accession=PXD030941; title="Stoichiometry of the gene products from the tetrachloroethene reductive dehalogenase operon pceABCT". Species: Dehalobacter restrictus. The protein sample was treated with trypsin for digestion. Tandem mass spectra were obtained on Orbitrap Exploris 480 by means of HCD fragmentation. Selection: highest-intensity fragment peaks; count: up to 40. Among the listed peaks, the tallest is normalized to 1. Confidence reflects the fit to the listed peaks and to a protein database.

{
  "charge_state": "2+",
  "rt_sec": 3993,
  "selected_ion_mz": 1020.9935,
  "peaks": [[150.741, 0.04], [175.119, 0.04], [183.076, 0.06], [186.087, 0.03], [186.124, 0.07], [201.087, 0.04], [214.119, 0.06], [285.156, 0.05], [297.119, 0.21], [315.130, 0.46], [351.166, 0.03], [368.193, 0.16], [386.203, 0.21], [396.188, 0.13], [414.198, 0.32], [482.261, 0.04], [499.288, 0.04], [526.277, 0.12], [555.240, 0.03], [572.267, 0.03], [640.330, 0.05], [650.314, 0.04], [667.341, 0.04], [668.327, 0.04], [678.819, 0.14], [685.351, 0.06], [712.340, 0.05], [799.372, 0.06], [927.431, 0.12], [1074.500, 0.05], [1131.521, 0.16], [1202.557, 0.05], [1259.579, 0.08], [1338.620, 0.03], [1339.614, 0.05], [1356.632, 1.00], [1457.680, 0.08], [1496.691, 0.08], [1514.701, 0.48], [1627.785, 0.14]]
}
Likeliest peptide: EANVIGTPGAGFGASGEGFFR - 99%
PTMs: none
Monoisotopic mass: 2039.9701 Da
Share of listed intensity explained: 91%
Backbone bonds with an ion: 15 of 20
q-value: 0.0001
Explained peaks: y(14) (1356.632) | y(16) (1514.701) | b(3) (315.130) | b(4) (414.198) | b(3)-H2O (297.119) | a(4) (386.203) | y(11) (1131.521) | y(17) (1627.785) | y(14)^2+ (678.819) | b(4)-H2O (396.188) | y(4) (526.277) | y(9) (927.431) | y(13) (1259.579) | y(15) (1457.680) | y(16)-H2O (1496.691) | int NV-CO (186.124) | int NV (214.119) | b(7) (685.351) | y(7) (799.372) | b(2)-H2O (183.076) | y(10) (1074.500) | int ANV (285.156) | y(12) (1202.557) | y(14)-NH3 (1339.614) | y(6) (712.340) | b(7)-NH3 (668.327) | y(1) (175.119) | b(7)-H2O (667.341) | b(2) (201.087) | y(14)-H2O (1338.620) | int AN (186.087)